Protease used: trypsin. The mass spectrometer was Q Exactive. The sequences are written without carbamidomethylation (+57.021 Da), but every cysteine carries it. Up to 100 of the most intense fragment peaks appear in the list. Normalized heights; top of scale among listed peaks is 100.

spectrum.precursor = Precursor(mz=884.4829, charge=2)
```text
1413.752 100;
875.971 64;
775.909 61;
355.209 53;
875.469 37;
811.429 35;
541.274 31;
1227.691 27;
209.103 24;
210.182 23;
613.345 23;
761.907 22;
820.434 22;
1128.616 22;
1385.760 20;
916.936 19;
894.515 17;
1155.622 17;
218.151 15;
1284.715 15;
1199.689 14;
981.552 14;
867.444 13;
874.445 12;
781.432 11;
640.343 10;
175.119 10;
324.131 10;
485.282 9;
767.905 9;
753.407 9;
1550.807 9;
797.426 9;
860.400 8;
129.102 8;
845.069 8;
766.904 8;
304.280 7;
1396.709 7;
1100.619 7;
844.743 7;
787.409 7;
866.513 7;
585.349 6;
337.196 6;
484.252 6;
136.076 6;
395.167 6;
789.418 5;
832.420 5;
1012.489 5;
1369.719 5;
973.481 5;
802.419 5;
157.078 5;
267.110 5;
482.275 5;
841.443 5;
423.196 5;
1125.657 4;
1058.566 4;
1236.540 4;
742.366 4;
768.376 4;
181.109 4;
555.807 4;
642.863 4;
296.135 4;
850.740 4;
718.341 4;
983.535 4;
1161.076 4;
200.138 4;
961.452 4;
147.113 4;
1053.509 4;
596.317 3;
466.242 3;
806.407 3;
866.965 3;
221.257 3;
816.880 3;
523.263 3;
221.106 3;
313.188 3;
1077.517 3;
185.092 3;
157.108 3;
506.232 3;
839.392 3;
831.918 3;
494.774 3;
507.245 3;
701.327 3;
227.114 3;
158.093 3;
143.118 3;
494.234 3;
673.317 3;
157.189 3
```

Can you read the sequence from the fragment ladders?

Taking the precursor at m/z 884.4829 with its charge of 2+, we get a neutral mass of 1766.951 Da.

y series, read from the C-terminus, starting from water plus a proton (19.018):
y1 147.113: +128.095 = K
y2 218.151: +71.038 = A
y3 355.209: +137.058 = H
y4 484.252: +129.043 = E
y5 541.274: +57.022 = G
y6 640.343: +99.069 = V
y7 787.409: +147.066 = F
y8 874.445: +87.036 = S
y10 1058.566: +184.121 = a gap consistent with A + L/I
y11 1155.622: +97.056 = P
Last y ion to whole peptide (MH+): 612.34 = an unassigned stretch

b ladder as read from the N-terminus, with a proton (1.007) as the base:
b(n) 485.282: +484.275 = an unassigned stretch
b(n) 613.345: +128.063 = Q
b(n) 781.432: +168.087 = a gap consistent with A + P
b(n) 894.515: +113.083 = L/I
b(n) 981.552: +87.037 = S
b(n) 1128.616: +147.064 = F
b(n) 1227.691: +99.075 = V
b(n) 1284.715: +57.024 = G
b(n) 1413.752: +129.037 = E
b(n) 1550.807: +137.055 = H
Subtracting water and the last b ion from MH+: 199.14 = a gap consistent with A + K

Joining the ladders at b 781.432 and y 1058.566: 71.03 = A

Putting the steps together: {484.275}QPALSFVGEHAK. This is not a full sequence. Mass does not tell L from I, so L stands for either.

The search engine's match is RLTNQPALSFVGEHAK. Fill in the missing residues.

Gap 484.275 -> RLTN (484.276)
The peptide's calculated mass is 1766.943 Da.

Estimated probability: 99%
Ions assigned: 129.102: y1-H2O | 147.113: y1 | 181.109: internal HA-CO | 200.138: y2-H2O | 209.103: internal HA | 218.151: y2 | 267.110: internal EH | 324.131: internal GEH | 355.209: y3 | 395.167: internal GEHA | 466.242: y4-H2O | 482.275: b9-H2O++ | 484.252: y4 | 485.282: b4 | 523.263: y5-H2O | 541.274: y5 | 555.807: b10-H2O++ | 585.349: a5 | 596.317: b5-NH3 | 613.345: b5 | 640.343: y6 | 642.863: b12++ | 766.904: b14-H2O++ | 775.909: b14++ | 781.432: b7 | 787.409: y7 | 797.426: y15-H2O++ | 802.419: b15-H2O++ | 811.429: b15++ | 874.445: y8 | 875.469: precursor-H2O++ | 875.971: precursor-NH3++ | 894.515: b8 | 981.552: b9 | 1058.566: y10 | 1100.619: a10 | 1128.616: b10 | 1155.622: y11 | 1199.689: a11 | 1227.691: b11 | 1284.715: b12 | 1385.760: a13 | 1396.709: b13-NH3 | 1413.752: b13 | 1550.807: b14